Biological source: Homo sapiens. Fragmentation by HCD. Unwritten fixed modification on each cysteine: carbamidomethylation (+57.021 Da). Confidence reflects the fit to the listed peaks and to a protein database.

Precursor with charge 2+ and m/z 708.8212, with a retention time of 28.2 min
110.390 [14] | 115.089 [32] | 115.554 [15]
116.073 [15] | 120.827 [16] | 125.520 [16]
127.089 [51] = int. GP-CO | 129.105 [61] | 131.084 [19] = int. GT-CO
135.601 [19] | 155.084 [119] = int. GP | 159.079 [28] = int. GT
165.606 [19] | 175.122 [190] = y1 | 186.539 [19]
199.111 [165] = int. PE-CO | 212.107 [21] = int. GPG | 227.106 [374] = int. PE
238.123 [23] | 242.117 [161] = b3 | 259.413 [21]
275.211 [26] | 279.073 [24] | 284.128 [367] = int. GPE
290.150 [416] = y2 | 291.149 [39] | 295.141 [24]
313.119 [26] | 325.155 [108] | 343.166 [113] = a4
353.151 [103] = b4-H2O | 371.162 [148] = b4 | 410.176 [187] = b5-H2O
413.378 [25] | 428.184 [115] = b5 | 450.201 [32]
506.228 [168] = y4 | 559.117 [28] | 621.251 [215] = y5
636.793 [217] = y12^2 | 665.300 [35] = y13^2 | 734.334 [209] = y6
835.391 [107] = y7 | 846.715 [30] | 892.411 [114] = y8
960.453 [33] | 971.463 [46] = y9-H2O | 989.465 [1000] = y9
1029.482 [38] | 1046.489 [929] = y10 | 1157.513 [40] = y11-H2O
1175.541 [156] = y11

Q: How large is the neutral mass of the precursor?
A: 1415.628 Da; that is (m/z − 1.00728) times 2.

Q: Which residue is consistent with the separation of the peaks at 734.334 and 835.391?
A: The interval measures 101.057 and matches threonine (T), residue mass 101.048.

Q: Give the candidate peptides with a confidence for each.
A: SGPEGPGTLDTDDR
Confidence: confident

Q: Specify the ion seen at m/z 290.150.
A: The identity of the m/z 290.150 peak is y2: the last 2 residues (DR), charge 1+.

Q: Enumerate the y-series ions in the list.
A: y1, y2, y4, y5, y6, y7, y8, y9, y10, y11, y12 and y13.

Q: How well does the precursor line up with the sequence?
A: m/z calculated: 708.8155. Resulting error: +8.0 ppm.

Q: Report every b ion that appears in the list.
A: b3, b4 and b5.